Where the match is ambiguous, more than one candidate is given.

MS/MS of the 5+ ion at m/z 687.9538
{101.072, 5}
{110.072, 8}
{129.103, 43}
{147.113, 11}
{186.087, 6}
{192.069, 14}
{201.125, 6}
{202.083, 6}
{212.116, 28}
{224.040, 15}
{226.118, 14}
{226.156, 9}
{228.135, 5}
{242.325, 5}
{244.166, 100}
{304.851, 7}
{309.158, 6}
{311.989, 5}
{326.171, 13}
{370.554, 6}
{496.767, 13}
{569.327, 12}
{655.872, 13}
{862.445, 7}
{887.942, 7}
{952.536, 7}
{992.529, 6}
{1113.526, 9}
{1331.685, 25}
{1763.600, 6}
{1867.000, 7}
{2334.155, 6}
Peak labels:
- 101.072: Q immonium
- 110.072: H immonium
- 129.103: y1-H2O
- 147.113: y1
- 186.087: int. AN
- 201.125: int. IS
- 202.083: int. SN
- 226.118: int. PQ
- 226.156: y2-H2O
- 228.135: int. GGI
- 244.166: y2
- 326.171: int. PLD
- 496.767: b9²⁺
- 569.327: y5
- 992.529: b9
- 1331.685: b13
Candidate: KHSKPTQANPQGGISNQEAPIHVSNVM(ox)PLDPK 0.60
Measured neutral mass: 3434.733 Da

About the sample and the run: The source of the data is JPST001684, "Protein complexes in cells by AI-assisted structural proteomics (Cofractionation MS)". The sample material stems from Bacillus subtilis subsp. subtilis str. 168. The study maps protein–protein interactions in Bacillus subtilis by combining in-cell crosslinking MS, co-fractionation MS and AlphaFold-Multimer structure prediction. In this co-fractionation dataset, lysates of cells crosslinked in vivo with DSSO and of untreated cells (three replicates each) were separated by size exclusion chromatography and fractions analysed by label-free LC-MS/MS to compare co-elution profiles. The sample: strain: 168. The peptides come from proteins digested with trypsin. The peptides were measured on Q Exactive.